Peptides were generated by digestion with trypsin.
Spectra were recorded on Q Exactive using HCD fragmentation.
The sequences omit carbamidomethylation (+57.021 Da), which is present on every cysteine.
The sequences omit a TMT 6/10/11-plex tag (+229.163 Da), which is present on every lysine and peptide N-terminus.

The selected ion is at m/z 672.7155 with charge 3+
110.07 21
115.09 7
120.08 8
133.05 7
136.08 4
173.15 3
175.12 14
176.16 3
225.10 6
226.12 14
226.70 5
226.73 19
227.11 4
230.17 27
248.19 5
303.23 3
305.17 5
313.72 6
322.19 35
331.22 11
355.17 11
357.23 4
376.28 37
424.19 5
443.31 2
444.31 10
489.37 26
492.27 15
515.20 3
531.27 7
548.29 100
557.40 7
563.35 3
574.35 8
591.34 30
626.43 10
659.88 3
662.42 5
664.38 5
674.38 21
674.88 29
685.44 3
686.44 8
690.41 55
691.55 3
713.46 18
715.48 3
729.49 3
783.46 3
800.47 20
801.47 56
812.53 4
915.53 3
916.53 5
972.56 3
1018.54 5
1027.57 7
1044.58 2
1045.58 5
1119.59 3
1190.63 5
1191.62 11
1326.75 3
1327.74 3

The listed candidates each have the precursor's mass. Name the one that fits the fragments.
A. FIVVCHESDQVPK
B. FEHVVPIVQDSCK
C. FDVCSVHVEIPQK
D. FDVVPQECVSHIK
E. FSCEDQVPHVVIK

D. The number of matched b and y ions is 1 for A, 1 for B, 3 for C, 13 for D and 2 for E.

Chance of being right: 0.99
Fragment assignments:
- 690.41: b4
- 376.28: y1
- 591.34: b3
- 230.17: cleaved tag
- 489.37: y2
- 110.07: immonium H
- 713.46: y4
- 492.27: b2
- 355.17: PQE internal
- 626.43: y3
- 120.08: immonium F
- 133.05: immonium C(cam)
- 313.72: y3²⁺
- 662.42: a4
- 812.53: y5
- 357.23: y4²⁺
- 972.56: y6
- 515.20: PQEC internal
- 915.53: b6
- 563.35: a3
- 1044.58: b7